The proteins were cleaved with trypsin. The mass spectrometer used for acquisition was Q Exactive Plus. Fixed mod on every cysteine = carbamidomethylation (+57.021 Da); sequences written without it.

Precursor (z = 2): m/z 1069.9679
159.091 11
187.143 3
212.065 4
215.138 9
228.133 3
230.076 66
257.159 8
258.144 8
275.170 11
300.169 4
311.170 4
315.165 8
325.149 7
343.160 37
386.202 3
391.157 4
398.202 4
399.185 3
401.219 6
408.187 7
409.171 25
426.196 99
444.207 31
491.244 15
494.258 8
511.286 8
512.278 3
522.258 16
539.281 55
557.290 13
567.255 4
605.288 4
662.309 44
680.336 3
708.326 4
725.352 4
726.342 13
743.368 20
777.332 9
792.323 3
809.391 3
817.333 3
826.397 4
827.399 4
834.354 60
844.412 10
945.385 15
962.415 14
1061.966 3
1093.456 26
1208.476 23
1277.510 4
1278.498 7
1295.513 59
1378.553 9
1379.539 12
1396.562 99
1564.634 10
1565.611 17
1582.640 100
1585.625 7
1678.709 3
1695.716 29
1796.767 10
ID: DNLTLWTSDMQGDGNSEQK
Assignment confidence: 99%
Chemical formula: C87H135N25O36S; Theoretical neutral mass: 2137.9222 Da; Mass error: -0.5 ppm; Explained intensity: 90%; Bonds covered: 15 of 18; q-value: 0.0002; Measured neutral mass: 2137.921 Da; Stretches of unproven order: D1-N2, S16-E17, Q18-K19
What each peak is: 159.091 [Imm-W] | 187.143 [internal-LT-CO] | 212.065 [b2-H2O] | 215.138 [internal-LT] | 228.133 [internal-NL] | 230.076 [b2] | 257.159 [y2-H2O] | 258.144 [y2-NH3] | 275.170 [y2] | 300.169 [internal-LW] | 315.165 [a3] | 325.149 [b3-H2O] | 343.160 [b3] | 386.202 [y3-H2O] | 401.219 [internal-TLW] | 426.196 [b4-H2O] | 444.207 [b4] | 491.244 [y4] | 539.281 [b5-H2O] | 557.290 [b5] | 605.288 [y5] | 662.309 [y6] | 725.352 [b6-H2O] | 726.342 [b6-NH3] | 743.368 [b6] | 777.332 [y7] | 817.333 [y8-NH3] | 826.397 [b7-H2O] | 827.399 [b7-NH3] | 834.354 [y8] | 844.412 [b7] | 945.385 [y9-NH3] | 962.415 [y9] | 1093.456 [y10] | 1208.476 [y11] | 1277.510 [y12-H2O] | 1278.498 [y12-NH3] | 1295.513 [y12] | 1378.553 [y13-H2O] | 1379.539 [y13-NH3] | 1396.562 [y13] | 1564.634 [y14-H2O] | 1565.611 [y14-NH3] | 1582.640 [y14] | 1678.709 [y15-NH3] | 1695.716 [y15] | 1796.767 [y16]